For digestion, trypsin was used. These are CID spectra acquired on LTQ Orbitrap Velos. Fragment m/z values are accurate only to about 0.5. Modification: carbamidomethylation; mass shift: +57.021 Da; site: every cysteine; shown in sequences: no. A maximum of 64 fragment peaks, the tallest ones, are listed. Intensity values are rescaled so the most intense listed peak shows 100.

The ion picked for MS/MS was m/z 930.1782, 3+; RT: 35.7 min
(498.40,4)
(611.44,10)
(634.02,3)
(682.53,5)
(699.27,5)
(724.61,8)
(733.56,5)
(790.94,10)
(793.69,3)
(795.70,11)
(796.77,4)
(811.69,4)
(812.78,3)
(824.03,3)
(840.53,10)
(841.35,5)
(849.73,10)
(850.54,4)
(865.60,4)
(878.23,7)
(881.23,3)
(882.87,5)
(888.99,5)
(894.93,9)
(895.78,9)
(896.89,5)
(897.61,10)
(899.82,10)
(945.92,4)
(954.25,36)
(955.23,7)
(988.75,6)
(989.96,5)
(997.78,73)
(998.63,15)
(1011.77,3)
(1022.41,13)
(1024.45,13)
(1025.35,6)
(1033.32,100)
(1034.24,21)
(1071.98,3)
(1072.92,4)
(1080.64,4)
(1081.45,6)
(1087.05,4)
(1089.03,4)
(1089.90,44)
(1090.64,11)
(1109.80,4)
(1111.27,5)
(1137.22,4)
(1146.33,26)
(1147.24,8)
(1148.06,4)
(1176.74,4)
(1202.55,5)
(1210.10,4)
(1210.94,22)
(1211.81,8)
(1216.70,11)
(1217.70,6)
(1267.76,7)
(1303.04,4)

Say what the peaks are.
498.40 -> b5; 611.44 -> b6; 724.61 -> b7; 733.56 -> y12^2+; 790.94 -> y13^2+; 795.70 -> b8; 796.77 -> b8 iso1; 840.53 -> y14^2+; 899.82 -> y7; 954.25 -> y16^2+; 997.78 -> y17^2+; 1024.45 -> y18-18^2+; 1033.32 -> y18^2+; 1089.90 -> y19^2+; 1109.80 -> b11; 1146.33 -> y20^2+; 1210.94 -> y21^2+

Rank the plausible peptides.
LAALELLASNIVDAQNSR(+10)PIEDLFR(+10)
Match probability: 0.99
Also possible: none close